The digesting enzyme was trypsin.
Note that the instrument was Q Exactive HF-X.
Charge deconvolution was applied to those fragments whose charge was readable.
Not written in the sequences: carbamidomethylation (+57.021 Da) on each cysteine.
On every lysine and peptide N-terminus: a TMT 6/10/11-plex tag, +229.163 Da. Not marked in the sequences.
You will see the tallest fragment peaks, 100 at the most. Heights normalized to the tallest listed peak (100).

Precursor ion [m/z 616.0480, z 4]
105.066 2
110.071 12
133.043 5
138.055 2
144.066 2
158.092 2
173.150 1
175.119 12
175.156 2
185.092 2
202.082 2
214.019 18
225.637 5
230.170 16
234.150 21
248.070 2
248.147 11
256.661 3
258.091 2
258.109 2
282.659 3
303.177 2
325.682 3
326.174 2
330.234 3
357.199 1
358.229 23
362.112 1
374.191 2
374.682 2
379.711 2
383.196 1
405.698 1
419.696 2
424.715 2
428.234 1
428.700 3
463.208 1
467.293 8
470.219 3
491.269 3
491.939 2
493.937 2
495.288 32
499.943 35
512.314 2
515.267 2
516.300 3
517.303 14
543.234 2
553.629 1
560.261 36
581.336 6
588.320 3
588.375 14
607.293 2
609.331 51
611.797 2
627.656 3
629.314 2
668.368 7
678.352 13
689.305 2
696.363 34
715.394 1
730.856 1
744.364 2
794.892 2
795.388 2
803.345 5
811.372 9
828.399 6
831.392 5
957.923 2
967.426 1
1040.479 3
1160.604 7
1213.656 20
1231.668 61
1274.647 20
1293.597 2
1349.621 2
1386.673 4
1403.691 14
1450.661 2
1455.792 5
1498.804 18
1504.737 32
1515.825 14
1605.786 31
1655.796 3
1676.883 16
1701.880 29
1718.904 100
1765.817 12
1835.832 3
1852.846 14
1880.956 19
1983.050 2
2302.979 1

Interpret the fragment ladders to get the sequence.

The precursor m/z of 616.0480 at charge 4+ translates to a neutral mass of 2460.163 Da.

y fragments, read from the C-terminus, starting with one water and one proton (19.018):
y1 175.119: +156.101 = R
y(n) 303.177: +128.058 = a mass that would fit Q, or A + G
y(n) 463.208: +160.031 = C(+57.02)
y(n) 560.261: +97.053 = P
y(n) 689.305: +129.044 = E
y(n) 803.345: +114.040 = N
y(n) 1160.604: +357.259 = K(+229.16)
y(n) 1274.647: +114.043 = N
y(n) 1403.691: +129.044 = E
y(n) 1504.737: +101.046 = T
y(n) 1605.786: +101.049 = T
y(n) 1765.817: +160.031 = C(+57.02)
y(n) 1852.846: +87.029 = S
From: last y ion; to: whole peptide (MH+); difference: 608.32 = an unread stretch

Series: b; read from: N-terminus; start: a proton (1.007):
b1 358.229: +357.222 = Q with the terminal +229.16
b2 495.288: +137.059 = H
b3 609.331: +114.043 = N
b4 696.363: +87.032 = S

Reading, N- to C-terminus: QHNSCTTENKNEPC{128.058}R (unresolved stretches are given as masses).

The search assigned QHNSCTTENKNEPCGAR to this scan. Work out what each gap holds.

- GA: calculated 128.059, observed 128.058
Peptide mass: 2460.164 Da (calculated).

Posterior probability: 99%
Peak labels: 110.071 is imm H, 133.043 is imm C(cam), 158.092 is y1-NH3, 175.119 is y1, 202.082 is int. NS, 230.170 is intact tag, 248.070 is int. SC, 248.147 is b2 2+, 258.091 is int. PC, 303.177 is y3, 330.234 is a1, 358.229 is b1, 362.112 is int. NSC, 419.696 is b5-H2O 2+, 428.700 is b5 2+, 463.208 is y4, 467.293 is a2, 470.219 is b6-H2O 2+, 495.288 is b2, 543.234 is y5-NH3, 560.261 is y5, 581.336 is a3, 609.331 is b3, 611.797 is prec-NH3 4+, 629.314 is y9-NH3 2+, 668.368 is a4, 678.352 is b4-H2O, 689.305 is y6, 696.363 is b4, 715.394 is int. ENKN, 744.364 is y11-NH3 2+, 803.345 is y7, 1040.479 is b7-H2O, 1160.604 is y8, 1274.647 is y9, 1386.673 is y10-NH3, 1403.691 is y10, 1504.737 is y11, 1605.786 is y12, 1765.817 is y13, 1835.832 is y14-NH3, 1852.846 is y14